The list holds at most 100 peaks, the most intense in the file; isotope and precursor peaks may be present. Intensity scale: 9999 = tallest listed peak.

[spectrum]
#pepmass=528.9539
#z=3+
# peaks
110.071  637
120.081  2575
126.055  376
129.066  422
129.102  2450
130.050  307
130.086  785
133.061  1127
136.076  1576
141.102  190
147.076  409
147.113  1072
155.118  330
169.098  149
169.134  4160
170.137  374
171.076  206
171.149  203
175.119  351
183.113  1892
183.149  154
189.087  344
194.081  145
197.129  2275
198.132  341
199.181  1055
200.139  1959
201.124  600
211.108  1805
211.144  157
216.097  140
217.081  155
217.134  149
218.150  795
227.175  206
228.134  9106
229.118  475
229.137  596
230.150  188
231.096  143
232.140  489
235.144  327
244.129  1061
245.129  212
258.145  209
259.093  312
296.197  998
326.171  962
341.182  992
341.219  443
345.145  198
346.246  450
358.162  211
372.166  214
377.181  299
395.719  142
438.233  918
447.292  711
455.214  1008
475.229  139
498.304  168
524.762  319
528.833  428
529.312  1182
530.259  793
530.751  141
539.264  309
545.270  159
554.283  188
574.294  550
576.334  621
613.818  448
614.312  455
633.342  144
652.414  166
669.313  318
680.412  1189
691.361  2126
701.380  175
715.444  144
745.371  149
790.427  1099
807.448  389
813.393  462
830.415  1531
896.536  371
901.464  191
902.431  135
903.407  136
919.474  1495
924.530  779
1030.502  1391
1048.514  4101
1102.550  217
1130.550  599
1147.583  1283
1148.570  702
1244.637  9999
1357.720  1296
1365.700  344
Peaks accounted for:
mz,ion
147.113,y1 +K
218.150,y2 +A
346.246,y3 +K
447.292,y4 +T
576.334,y5 +E
691.361,y6 +D
790.427,y7 +V
395.719,y7^2
919.474,y8 +E
1048.514,y9 +E
524.762,y9^2
1147.583,y10 +V
574.294,y10^2
1244.637,y11 +P
1357.720,y12 +I
228.134,b2 +LN
341.219,b3 +I
129.102,y1-H2O
130.086,y1-NH3
201.124,y2-NH3
901.464,y8-H2O
1030.502,y9-H2O
1130.550,y10-NH3
613.818,y11-H2O^2
614.312,y11-NH3^2
211.108,b2-NH3
200.139,a2
169.134,internal PV-CO
183.149,internal IP-CO
197.129,internal PV
211.144,internal IP
229.118,internal VE
230.150,internal TK
231.096,internal ET
259.093,internal EE
326.171,internal PVE
358.162,internal VEE
455.214,internal PVEE
554.283,internal PVEEV
669.313,internal PVEEVD
170.137,internal PV-CO iso1
198.132,internal PV iso1
229.137,b2 iso1
Plausible peptides:
1) LNIPVEEVDETKAK (99%)
Modifications: none | Calculated mass: 1583.8407 Da | Mass error: -0.5 ppm | Bond coverage: 12 of 13 | Taxon: Nematostella vectensis | Order not fixed by the main ion series: L1-N2

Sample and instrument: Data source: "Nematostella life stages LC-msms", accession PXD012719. The sample under study is from Nematostella vectensis. Protease: trypsin. Spectrometer: Q Exactive. Note that fragments of known charge are reported as if singly charged.